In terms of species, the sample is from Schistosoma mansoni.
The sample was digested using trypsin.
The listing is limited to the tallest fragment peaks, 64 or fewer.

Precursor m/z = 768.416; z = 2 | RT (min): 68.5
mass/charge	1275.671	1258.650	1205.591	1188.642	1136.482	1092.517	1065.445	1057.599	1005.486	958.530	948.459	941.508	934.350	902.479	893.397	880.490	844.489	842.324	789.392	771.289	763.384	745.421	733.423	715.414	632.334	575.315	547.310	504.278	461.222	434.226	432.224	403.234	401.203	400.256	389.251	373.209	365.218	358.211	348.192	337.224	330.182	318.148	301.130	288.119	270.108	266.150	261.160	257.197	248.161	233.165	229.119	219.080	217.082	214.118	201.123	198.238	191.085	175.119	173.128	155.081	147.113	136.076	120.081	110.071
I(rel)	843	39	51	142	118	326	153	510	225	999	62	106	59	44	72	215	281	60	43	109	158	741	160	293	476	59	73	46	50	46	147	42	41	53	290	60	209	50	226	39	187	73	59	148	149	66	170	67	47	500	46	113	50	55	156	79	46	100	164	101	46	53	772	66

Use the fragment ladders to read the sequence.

The precursor, m/z 768.416 with charge state 2+, has neutral mass 1534.817 Da.

We read the y series from the C-terminus, starting from water plus a proton (19.018):
y1 175.119: +156.101 = R
y3 389.251: +214.132 = a gap that fits L/I + T (order open)
y4 504.278: +115.027 = D
y5 575.315: +71.037 = A
y6 632.334: +57.019 = G
y7 745.421: +113.087 = L/I
y8 844.489: +99.068 = V
y9 958.530: +114.041 = N
y10 1057.599: +99.069 = V
y11 1188.642: +131.043 = M
y12 1275.671: +87.029 = S
Whole peptide (MH+) minus the last y ion: 260.15 = a gap that fits F + L/I (order open)

Start at 1.007 (a proton) and follow the b series from the N-terminus:
b2 261.160: +260.153 = a gap that fits F + L/I (order open)
b3 348.192: +87.032 = S

From these steps alone: <260.153>SMVNVLGAD<214.132>R. Any L could be I.

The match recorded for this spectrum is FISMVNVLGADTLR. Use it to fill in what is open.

Gap 260.153 -> FI (260.152)
Gap 214.132 -> TL (214.132)
The peptide's calculated mass is 1534.818 Da.

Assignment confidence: near certain, 99%
Fragment annotation: 958.53 [y9], 1275.67 [y12], 120.08 [F immonium], 745.42 [y7], 1057.60 [y10], 233.17 [a2], 632.33 [y6], 389.25 [y3], 844.49 [y8], 348.19 [b3], 330.18 [b3-H2O], 261.16 [b2], 173.13 [internal IS-CO], 201.12 [internal IS], 1188.64 [y11], 219.08 [internal SM], 941.51 [y9-NH3], 175.12 [y1], 318.15 [internal SMV], 575.32 [y5], 214.12 [internal VN], 461.22 [b4-H2O], 217.08 [internal DT], 504.28 [y4], 191.09 [internal SM-CO], 1258.65 [y12-NH3]
Looks chimeric with: ATDLAGDGSWMHYL (2+, m/z 768.84): 288.12 [b3], 401.20 [b4], 432.22 [y3], 893.40 [y7], 1065.45 [y9], 1136.48 [y10]